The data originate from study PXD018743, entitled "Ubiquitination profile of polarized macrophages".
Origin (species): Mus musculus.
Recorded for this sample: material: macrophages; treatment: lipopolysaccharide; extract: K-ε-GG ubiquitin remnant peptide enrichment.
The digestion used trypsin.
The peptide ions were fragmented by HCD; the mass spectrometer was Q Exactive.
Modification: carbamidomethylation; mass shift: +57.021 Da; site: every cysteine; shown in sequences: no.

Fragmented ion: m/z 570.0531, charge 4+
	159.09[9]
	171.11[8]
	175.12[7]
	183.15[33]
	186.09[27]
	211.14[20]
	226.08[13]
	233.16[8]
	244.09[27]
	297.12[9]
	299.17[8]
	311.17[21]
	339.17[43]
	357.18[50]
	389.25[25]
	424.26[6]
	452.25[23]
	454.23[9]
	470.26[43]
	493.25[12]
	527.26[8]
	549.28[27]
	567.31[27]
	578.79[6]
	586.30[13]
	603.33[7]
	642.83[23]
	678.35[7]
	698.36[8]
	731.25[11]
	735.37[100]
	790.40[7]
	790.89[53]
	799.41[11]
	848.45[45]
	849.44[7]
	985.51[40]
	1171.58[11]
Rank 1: ENLLPLQGQLWHLWCK(+114.04)K [firm]
Modifications: a diglycine remnant of ubiquitin on K16 | Elemental formula: C105H161N29O26S | Calculated mass: 2276.1888 Da | Precursor mass error: -2.4 ppm | Bonds covered: 11 of 16 | Protein: Interferon-induced very large GTPase 1 (Gvin1, Q80SU7) | Taxon: Mus musculus | Residues whose order the peaks leave open: E1-N2, Q7-Q9, L13-W14, K16-K17
Peak labels: {"Imm-W": 159.09, "LP-CO internal": 183.15, "QG internal": 186.09, "LP internal": 211.14, "b2-H2O": 226.08, "b2": 244.09, "LQG internal": 299.17, "b3-H2O": 339.17, "b3": 357.18, "y2": 389.25, "b4-H2O": 452.25, "b4": 470.26, "y6²⁺": 493.25, "y3": 549.28, "b5": 567.31, "y7²⁺": 586.30, "y13³⁺": 603.33, "y8²⁺": 642.83, "y9-NH3²⁺": 698.36, "y11-NH3²⁺": 790.89, "y11²⁺": 799.41, "y5": 848.45, "y6": 985.51, "y7": 1171.58}